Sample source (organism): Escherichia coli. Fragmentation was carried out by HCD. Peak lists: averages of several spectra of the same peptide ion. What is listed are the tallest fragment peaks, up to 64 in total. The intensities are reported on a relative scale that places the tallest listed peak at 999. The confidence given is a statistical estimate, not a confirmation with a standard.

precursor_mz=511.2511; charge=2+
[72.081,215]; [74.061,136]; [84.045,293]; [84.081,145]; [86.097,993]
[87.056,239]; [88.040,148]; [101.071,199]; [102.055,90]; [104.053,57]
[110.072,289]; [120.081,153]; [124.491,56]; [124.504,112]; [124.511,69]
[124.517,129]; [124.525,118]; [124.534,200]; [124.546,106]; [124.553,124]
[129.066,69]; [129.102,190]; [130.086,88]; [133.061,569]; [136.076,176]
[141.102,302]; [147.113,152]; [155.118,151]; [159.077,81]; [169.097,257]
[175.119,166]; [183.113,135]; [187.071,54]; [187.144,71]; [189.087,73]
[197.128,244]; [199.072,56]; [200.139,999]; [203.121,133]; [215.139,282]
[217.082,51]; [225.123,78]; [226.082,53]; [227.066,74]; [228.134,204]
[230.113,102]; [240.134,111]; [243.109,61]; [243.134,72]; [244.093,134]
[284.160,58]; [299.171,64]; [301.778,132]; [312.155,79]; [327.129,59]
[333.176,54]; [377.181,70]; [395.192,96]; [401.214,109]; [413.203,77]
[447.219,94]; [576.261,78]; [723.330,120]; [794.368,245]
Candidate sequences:
  NIAFENGEK - 99%
Formula: C44H68N12O16 | Monoisotopic mass: 1020.4876 Da | Source protein: DNA topoisomerase 4 subunit B (parE, P20083) | Location: 138-146 | Organism: Escherichia coli | Order taken from the database: N1-I2, G7-E8
Peak assignments: 147.11 y1, 333.18 y3, 447.22 y4, 576.26 y5, 723.33 y6, 794.37 y7, 228.13 b2, 299.17 b3, 129.10 y1-H2O, 130.09 y1-NH3, 87.06 a1, 200.14 a2, 84.05 immonium E-H2O, 84.08 immonium K-NH3, 86.10 immonium L/I, 102.06 immonium E, 120.08 immonium F